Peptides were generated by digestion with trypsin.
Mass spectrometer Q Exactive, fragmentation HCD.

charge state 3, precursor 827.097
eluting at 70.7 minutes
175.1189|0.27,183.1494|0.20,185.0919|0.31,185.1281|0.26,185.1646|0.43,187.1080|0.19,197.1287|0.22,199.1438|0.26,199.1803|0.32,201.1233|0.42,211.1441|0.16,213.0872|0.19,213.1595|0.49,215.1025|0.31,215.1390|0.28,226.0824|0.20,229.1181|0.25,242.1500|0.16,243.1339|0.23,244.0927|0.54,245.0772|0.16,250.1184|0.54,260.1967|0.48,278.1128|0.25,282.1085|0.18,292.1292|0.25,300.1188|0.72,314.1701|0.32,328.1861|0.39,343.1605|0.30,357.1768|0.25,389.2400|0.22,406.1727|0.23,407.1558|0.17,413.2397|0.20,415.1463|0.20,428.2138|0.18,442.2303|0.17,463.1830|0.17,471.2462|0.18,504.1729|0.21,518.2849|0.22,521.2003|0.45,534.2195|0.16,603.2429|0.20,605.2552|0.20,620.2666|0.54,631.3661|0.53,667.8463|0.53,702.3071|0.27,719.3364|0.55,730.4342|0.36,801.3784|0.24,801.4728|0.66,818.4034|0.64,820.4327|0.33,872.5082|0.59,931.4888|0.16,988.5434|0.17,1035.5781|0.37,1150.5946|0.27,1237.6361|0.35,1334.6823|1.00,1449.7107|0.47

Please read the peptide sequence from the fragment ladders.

Given a precursor m/z of 827.097 and a charge of 3+, the neutral mass equals 2478.269 Da.

y series read C-terminus first; origin at water plus a proton (19.018):
y2 260.1967: +241.1789 = possibly K + L/I (order not shown)
y3 389.2400: +129.0433 = E
y4 518.2849: +129.0449 = E
y5 631.3661: +113.0812 = L/I
y6 730.4342: +99.0681 = V
y7 801.4728: +71.0386 = A
y8 872.5082: +71.0354 = A
y9 1035.5781: +163.0699 = Y
y10 1150.5946: +115.0165 = D
y11 1237.6361: +87.0415 = S
y12 1334.6823: +97.0462 = P
y13 1449.7107: +115.0284 = D
Delta (MH+ - last y): 1029.57 = a gap, not read here

b series read N-terminus first; origin at a proton (1.007):
b2 278.1128: +277.1055 = possibly N + Y (order not shown)
b3 406.1727: +128.0599 = Q
b4 521.2003: +115.0276 = D
b5 620.2666: +99.0663 = V
b6 719.3364: +99.0698 = V
b7 818.4034: +99.0670 = V
b8 931.4888: +113.0854 = L/I

Given the precursor mass, the b ion at 931.4888 and the y ion at 1449.7107 break bonds that are 99.08 apart: V

These singly charged ions give only part of the sequence: <gap 277.1055>QDVVVLVDPSDYAAVLEE<gap 241.1789>. Any L could be I.

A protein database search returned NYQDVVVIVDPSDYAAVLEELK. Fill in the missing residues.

277.1055 Da is NY, whose residues add up to 277.106.
241.1789 Da is LK, whose residues add up to 241.179.
Its calculated mass is 2478.253 Da, and the precursor gives 2478.269.

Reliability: firm, 99%
Fragment ions: 185.0919: PS internal, 185.1646: VI-CO internal, 187.1080: DV-CO internal, 199.1438: VV internal, 213.0872: DP internal, 213.1595: VI internal, 215.1025: DV internal, 215.1390: LE-CO internal, 242.1500: AAV internal, 243.1339: LE internal, 244.0927: QD internal, 250.1184: a(2), 260.1967: y(2), 278.1128: b(2), 282.1085: DPS-H2O internal, 292.1292: YQ internal, 300.1188: DPS internal, 314.1701: DVV internal, 328.1861: IVD internal, 343.1605: QDV internal, 389.2400: y(3), 406.1727: b(3), 407.1558: YQD internal, 413.2397: DVVV internal, 415.1463: DPSD internal, 442.2303: QDVV internal, 463.1830: PSDY internal, 471.2462: VLEE internal, 504.1729: b(4)-NH3, 518.2849: y(4), 521.2003: b(4), 534.2195: PSDYA internal, 603.2429: b(5)-NH3, 605.2552: PSDYAA internal, 620.2666: b(5), 631.3661: y(5), 667.8463: y(12)++, 702.3071: b(6)-NH3, 719.3364: b(6), 730.4342: y(6), 801.3784: b(7)-NH3, 801.4728: y(7), 818.4034: b(7), 872.5082: y(8), 931.4888: b(8), 1035.5781: y(9), 1150.5946: y(10), 1237.6361: y(11), 1334.6823: y(12), 1449.7107: y(13)